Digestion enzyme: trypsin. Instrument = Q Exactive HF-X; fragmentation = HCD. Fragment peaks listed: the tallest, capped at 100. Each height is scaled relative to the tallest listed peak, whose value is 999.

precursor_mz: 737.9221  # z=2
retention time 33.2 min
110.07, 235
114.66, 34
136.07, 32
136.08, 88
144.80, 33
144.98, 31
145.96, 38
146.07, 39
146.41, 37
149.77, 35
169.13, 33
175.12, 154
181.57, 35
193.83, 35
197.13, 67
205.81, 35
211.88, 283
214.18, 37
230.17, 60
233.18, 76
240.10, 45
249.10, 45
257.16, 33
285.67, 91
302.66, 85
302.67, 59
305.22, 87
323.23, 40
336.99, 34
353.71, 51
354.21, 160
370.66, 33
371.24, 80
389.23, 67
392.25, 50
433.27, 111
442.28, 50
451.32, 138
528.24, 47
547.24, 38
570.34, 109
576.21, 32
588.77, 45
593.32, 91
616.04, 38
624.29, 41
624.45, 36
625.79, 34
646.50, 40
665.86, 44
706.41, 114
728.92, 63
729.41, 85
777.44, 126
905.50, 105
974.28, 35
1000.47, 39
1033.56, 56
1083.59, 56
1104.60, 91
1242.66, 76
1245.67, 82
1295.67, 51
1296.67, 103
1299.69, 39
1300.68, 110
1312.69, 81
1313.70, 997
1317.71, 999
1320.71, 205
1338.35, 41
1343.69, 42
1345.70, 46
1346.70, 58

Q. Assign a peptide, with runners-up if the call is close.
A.
* [TMTpro]-SSNLAQQAPVR: secure, 99%

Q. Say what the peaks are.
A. 354.21: y3-NH3 | 175.12: y1 | 777.44: b5 | 706.41: b4 | 570.34: y5 | 905.50: b6 | 285.67: y5²⁺ | 593.32: b3 | 1104.60: b8 | 305.22: cleaved tag | 729.41: parent-NH3²⁺ | 371.24: y3 | 728.92: parent-H2O²⁺ | 1033.56: b7 | 1083.59: y10 | 442.28: y4 | 392.25: b1 | 257.16: y2-NH3